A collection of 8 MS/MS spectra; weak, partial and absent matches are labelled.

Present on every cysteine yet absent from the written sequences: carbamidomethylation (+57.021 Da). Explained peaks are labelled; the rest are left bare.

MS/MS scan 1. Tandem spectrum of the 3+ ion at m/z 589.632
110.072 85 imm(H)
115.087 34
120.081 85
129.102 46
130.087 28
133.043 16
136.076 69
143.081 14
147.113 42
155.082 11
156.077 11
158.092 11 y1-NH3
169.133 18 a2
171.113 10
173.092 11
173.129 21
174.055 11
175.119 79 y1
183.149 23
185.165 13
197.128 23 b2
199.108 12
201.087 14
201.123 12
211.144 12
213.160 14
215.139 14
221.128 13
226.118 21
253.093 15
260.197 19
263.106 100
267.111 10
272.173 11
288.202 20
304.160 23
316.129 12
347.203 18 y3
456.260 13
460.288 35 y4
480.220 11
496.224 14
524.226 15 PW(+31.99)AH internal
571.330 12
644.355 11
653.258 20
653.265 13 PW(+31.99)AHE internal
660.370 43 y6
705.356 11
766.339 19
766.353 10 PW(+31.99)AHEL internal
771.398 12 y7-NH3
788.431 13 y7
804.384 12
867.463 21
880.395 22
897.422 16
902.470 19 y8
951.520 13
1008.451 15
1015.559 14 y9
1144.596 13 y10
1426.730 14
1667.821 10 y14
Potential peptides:
- VPW(+31.99)AHELNQAELTAR | fairly confident

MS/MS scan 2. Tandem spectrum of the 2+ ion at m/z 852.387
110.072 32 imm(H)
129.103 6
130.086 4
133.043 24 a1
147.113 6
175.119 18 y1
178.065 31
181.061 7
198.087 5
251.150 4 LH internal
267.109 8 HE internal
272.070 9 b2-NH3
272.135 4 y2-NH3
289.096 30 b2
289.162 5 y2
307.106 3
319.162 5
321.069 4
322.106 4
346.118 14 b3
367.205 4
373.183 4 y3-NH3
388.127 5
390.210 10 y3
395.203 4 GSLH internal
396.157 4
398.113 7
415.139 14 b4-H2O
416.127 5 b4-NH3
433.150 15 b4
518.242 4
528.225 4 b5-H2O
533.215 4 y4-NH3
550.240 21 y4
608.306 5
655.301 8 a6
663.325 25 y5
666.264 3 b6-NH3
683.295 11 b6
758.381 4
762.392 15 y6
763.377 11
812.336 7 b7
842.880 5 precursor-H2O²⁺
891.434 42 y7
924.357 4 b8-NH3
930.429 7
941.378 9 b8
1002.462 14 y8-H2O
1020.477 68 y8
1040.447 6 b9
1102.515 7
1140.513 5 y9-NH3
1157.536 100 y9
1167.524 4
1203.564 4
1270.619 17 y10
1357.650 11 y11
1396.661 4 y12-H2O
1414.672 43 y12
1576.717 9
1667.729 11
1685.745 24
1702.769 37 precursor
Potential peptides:
- CQGSLHEEVLCTNR selected as M+1 | confident

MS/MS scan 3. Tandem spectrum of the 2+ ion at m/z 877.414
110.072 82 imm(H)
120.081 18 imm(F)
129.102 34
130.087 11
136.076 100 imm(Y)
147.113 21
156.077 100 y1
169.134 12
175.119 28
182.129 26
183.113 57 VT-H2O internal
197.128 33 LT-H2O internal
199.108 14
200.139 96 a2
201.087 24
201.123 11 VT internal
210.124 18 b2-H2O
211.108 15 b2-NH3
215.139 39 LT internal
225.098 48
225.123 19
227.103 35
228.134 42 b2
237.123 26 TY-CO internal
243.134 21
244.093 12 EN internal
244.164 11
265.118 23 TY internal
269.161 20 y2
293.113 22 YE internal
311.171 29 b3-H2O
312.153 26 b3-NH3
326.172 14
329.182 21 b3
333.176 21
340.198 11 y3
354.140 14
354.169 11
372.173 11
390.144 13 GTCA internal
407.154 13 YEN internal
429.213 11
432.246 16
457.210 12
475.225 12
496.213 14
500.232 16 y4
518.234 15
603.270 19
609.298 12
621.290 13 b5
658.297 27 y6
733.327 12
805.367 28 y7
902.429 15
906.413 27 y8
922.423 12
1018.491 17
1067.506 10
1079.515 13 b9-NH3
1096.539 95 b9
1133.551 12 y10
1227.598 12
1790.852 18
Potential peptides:
- QVTYENLTFGTCAIH | confident

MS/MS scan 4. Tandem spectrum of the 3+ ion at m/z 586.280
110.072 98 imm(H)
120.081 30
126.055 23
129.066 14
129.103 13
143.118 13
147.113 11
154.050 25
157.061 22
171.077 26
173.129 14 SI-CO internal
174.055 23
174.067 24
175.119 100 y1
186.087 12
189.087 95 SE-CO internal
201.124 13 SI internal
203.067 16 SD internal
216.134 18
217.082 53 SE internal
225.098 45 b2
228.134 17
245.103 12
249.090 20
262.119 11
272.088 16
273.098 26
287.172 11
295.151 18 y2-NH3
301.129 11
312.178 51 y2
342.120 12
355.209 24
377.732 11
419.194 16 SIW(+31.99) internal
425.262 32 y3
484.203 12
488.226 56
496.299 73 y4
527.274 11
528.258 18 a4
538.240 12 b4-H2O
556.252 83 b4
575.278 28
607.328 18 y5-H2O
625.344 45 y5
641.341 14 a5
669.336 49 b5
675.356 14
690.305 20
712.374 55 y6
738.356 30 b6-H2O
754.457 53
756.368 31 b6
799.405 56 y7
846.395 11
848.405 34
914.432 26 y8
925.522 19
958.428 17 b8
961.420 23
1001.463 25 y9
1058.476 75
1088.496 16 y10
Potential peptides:
- HSIW(+31.99)LSSDSSEAIHR | fairly confident

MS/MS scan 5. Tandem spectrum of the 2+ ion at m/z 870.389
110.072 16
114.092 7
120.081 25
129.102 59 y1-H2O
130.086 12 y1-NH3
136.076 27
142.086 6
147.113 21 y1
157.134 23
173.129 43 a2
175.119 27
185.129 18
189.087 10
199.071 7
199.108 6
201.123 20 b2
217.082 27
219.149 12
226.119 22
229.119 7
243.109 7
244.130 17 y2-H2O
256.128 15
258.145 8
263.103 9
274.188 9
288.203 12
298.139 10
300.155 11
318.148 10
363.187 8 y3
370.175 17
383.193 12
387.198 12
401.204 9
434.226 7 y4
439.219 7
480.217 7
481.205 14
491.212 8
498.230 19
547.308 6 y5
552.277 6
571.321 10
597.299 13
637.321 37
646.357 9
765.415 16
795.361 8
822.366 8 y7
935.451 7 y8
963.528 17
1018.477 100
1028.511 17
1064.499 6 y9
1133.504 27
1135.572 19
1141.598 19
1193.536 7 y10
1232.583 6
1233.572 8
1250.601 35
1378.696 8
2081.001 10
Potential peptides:
- SISEEEELCDLATDK selected as M+1 | confident

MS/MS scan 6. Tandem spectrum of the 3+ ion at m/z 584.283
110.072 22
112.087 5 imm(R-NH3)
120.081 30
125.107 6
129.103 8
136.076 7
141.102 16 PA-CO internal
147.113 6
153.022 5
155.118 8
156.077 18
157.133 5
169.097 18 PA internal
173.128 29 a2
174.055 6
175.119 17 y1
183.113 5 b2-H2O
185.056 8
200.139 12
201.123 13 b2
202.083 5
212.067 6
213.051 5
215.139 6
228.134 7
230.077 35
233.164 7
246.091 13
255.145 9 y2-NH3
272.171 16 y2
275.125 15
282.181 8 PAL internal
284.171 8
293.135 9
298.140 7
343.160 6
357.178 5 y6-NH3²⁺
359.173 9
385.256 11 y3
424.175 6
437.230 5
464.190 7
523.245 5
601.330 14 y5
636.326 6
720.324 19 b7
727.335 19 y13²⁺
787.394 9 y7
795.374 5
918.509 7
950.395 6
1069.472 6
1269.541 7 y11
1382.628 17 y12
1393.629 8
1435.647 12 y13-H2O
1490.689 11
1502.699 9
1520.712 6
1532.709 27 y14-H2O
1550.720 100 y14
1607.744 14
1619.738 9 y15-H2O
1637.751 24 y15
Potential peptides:
- LSPALAELMGESELPR and a calcium ion in place of two protons (+37.947 Da), position not fixed by the fragments | fairly confident

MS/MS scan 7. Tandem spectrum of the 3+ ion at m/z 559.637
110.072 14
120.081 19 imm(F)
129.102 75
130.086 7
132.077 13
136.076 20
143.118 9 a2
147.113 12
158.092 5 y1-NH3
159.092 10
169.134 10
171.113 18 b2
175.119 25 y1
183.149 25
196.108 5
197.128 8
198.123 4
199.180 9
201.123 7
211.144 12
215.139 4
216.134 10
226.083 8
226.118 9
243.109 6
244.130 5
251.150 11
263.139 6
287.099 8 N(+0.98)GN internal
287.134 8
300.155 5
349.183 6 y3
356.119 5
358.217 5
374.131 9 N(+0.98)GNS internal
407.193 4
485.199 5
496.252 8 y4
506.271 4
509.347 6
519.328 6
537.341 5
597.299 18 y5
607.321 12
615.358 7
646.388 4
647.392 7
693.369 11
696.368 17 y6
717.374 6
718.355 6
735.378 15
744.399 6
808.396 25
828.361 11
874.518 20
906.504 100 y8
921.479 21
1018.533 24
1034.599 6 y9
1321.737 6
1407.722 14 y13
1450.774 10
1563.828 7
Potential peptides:
- LGVN(+0.98)GNSKPIVTFSSR | fairly confident
- LGVNGN(+0.98)SKPIVTFSSR | doubtful

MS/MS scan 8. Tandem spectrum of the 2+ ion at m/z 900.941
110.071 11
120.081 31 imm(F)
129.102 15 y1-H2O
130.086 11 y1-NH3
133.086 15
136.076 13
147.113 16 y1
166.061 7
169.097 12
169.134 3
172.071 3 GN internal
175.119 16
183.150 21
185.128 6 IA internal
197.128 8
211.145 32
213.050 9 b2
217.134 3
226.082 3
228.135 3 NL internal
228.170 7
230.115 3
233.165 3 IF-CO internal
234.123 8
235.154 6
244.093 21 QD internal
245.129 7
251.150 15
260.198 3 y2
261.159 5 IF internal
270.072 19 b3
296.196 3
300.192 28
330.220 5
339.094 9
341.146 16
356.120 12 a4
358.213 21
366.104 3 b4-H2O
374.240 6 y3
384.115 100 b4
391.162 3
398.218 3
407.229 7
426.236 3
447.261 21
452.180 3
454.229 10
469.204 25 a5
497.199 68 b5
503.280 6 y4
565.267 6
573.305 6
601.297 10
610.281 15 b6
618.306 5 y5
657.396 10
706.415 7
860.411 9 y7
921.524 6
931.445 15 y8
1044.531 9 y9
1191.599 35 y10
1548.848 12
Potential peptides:
- D(-18.01)DGNLIFIANQDENIK | tentative
- DD(-18.01)GNLIFIANQDENIK | tentative

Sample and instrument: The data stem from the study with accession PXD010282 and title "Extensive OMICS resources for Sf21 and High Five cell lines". Species in the dataset: Spodoptera frugiperda and Trichoplusia ni. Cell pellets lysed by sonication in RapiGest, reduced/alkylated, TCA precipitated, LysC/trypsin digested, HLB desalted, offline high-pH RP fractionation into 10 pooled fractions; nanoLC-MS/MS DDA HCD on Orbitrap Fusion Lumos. Protein digestion was performed with trypsin. The software merged each recognised isotope cluster into one peak at charge 1.